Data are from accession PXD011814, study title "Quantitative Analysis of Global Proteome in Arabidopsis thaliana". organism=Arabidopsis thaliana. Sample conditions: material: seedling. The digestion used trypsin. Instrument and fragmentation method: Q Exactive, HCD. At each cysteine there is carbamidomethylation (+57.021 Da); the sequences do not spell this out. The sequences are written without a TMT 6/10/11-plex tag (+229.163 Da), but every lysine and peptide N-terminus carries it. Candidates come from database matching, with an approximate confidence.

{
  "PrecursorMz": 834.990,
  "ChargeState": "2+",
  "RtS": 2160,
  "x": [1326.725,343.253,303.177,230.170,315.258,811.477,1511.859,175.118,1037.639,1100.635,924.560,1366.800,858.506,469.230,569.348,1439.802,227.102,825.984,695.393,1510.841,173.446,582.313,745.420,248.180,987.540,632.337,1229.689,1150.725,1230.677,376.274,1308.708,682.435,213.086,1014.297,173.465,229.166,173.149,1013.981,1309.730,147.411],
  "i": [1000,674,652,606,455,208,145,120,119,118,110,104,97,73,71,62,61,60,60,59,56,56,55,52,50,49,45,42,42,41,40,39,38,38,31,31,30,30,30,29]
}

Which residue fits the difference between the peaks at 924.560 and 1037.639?
Difference 113.079, in line with leucine or isoleucine (L/I) (residue mass 113.084).

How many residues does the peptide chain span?
13 amino acid residues.

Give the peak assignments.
[(175.118, "y1 +R"), (303.177, "y3 +GA"), (632.337, "y6 +LTD"), (745.420, "y7 +L"), (858.506, "y8 +I"), (987.540, "y9 +E"), (1100.635, "y10 +L"), (1229.689, "y11 +E"), (1326.725, "y12 +P"), (343.253, "b1 +L"), (569.348, "b3 +PE"), (682.435, "b4 +L"), (811.477, "b5 +E"), (924.560, "b6 +I"), (1037.639, "b7 +L"), (1150.725, "b8 +L"), (1366.800, "b10 +TD"), (1308.708, "y12-H2O"), (315.258, "a1"), (825.984, "parent-H2O 2+"), (227.102, "int(PE)"), (469.230, "int(PELE)"), (582.313, "int(PELEI)"), (695.393, "int(PELEIL)"), (230.170, "whole tag")]

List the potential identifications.
  LPELEILLTDGAR	99%

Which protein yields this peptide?
LOW protein: ammonium transporter 1-like protein (C24_LOCUS23720, A0A5S9Y9A0), residues 147 to 159; it is shared, with other genes numbering 2.

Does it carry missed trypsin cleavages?
Zero missed sites.